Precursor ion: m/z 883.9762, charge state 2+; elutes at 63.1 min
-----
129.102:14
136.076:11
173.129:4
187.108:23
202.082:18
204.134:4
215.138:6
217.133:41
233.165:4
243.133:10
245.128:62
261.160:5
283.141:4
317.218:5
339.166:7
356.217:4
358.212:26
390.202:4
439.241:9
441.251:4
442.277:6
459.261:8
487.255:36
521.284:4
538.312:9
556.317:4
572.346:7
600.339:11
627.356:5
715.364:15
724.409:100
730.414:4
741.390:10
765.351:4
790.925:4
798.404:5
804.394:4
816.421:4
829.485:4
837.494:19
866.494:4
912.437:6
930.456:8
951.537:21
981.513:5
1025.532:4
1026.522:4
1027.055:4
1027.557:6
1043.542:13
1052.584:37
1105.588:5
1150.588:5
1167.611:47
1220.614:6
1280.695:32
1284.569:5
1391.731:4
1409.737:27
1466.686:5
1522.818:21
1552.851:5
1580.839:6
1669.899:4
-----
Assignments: 187.108 y2 +PA, 442.277 y4 +RV, 556.317 y5 +N, 627.356 y6 +A, 724.409 y7 +P, 837.494 y8 +L, 951.537 y9 +N, 1052.584 y10 +T, 1167.611 y11 +D, 1280.695 y12 +L, 1409.737 y13 +E, 1522.818 y14 +L, 1669.899 y15 +F, 245.128 b2 +PF, 358.212 b3 +L, 487.255 b4 +E, 600.339 b5 +L, 715.364 b6 +D, 930.456 b8 +TN, 1043.542 b9 +L, 741.390 b13^2, 1580.839 b14 +V, 790.925 b14^2, 1150.588 y11-17, 1391.731 y13-18, 798.404 b7-18, 912.437 b8-18, 1025.532 b9-18, 1026.522 b9-17, 217.133 a2, 459.261 a4, 572.346 a5, 1552.851 a14, 215.138 int LE-28, 233.165 int FL-28, 243.133 int LE, 261.160 int FL, 283.141 int PAN, 356.217 int LEL, 390.202 int FLE, 439.241 int PANR, 538.312 int PANRV
Sequences that fit:
1) PFLELDTNLPANRVPA (prob. 99%)
Monoisotopic mass: 1765.9363 Da | Intensity explained: 84% | Backbone bonds with an ion: 14 of 15 | Measured neutral mass: 1765.938 Da | Cleavage: one end was not made by the enzyme | Order taken from the database: P15-A16

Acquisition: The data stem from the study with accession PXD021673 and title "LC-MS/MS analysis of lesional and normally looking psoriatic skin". Species: Homo sapiens. The proteins had been digested by trypsin. Fragment spectra were generated by HCD and measured on Q Exactive.